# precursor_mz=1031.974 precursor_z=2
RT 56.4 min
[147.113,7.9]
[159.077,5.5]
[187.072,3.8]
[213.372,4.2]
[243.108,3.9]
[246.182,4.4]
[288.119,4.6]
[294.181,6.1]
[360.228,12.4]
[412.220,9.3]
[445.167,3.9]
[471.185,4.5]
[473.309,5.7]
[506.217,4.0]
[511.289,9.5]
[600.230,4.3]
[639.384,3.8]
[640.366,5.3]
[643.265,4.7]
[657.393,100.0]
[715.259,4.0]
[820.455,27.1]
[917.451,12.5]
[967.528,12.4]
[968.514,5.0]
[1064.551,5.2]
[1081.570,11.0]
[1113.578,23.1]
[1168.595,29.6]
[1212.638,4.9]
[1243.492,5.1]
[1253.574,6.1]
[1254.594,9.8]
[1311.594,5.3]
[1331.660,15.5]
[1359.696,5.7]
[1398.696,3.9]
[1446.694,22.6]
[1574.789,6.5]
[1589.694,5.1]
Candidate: TGESNQDYSNFYPSLNVK (99%)
Mods: none; Intensity explained: 75%; Cleavages seen: 13 of 17; Precursor neutral mass: 2061.933 Da; Order not fixed by the main ion series: T1-G2, S4-Q6, P13-S14
Matched peaks: y6+ = 657.393, y10+ = 1168.595, y7+ = 820.455, y12+ = 1446.694, y11+ = 1331.660, y8+ = 967.528, y3+ = 360.228, y9+ = 1081.570, internal PSLNV = 511.289, internal PSLN = 412.220, y1+ = 147.113, y4+ = 473.309, b2+ = 159.077, y6-NH3+ = 640.366, y9-NH3+ = 1064.551, b11+ = 1243.492, b3+ = 288.119, b5-H2O+ = 471.185, y2+ = 246.182, b6-NH3+ = 600.230, b7-NH3+ = 715.259, internal SNQD = 445.167, internal NQ = 243.108, internal GE = 187.072, y6-H2O+ = 639.384

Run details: The sample comes from Maribacter sp. MAR_2009_72. Conditions of this sample: strain: MAR_2009_72 (DSM 29384); material: cells; medium: HaHa_100V with 0.3 g/L casamino acids; treatment: galactose; dose: 2 g/L; time: harvest at OD600 0.25. Protein cleavage by trypsin. Spectra were recorded on Q Exactive HF using HCD fragmentation.